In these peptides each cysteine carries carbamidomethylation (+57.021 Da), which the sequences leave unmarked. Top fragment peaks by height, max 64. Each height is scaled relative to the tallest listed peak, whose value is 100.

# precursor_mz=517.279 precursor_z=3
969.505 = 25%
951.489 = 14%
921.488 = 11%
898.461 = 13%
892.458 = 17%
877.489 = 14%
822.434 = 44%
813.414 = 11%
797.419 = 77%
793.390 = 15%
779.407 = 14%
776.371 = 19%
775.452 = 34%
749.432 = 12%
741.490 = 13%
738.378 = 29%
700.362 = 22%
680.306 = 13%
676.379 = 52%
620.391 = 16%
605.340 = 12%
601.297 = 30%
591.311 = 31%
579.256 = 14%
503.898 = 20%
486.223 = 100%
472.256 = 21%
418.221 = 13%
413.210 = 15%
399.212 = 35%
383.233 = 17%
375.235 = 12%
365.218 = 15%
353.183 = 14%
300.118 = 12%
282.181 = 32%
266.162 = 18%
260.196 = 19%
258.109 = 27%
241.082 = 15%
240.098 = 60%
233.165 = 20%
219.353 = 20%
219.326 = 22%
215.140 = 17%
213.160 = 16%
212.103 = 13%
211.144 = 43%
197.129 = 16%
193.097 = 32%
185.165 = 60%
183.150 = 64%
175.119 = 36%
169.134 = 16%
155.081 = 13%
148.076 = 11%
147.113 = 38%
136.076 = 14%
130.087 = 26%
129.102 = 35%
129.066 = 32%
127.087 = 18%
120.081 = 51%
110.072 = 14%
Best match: EQLPLATPVESHTK
Match confidence: 99%
PTMs: none; Molecular formula: C68H112N18O23; Monoisotopic mass: 1548.8148 Da; Share of listed intensity explained: 32%; Cleavages seen: 8 of 13; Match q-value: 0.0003; From protein: Large ribosomal subunit protein mL45 (mRpL45, Q9VCX3); Protein positions: 343-356; Order taken from the database: E1-Q2, L3-L5, S11-T13
Marked peaks: 110.07 -> immonium H, 129.10 -> y1-H2O, 130.09 -> y1-NH3, 147.11 -> y1, 240.10 -> b2-H2O, 241.08 -> b2-NH3, 258.11 -> b2, 282.18 -> PLA internal, 353.18 -> b3-H2O, 399.21 -> y7(2+), 472.26 -> y4, 601.30 -> y5, 700.36 -> y6, 779.41 -> y7-H2O, 797.42 -> y7, 898.46 -> y8, 951.49 -> y9-H2O, 969.51 -> y9

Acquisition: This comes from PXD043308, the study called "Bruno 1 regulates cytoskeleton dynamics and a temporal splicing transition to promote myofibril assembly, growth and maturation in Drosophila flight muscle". Material from Drosophila melanogaster was analysed. Conditions of this sample: material: flight muscle. Protein cleavage by trypsin. Recorded with HCD fragmentation (instrument: Q Exactive HF).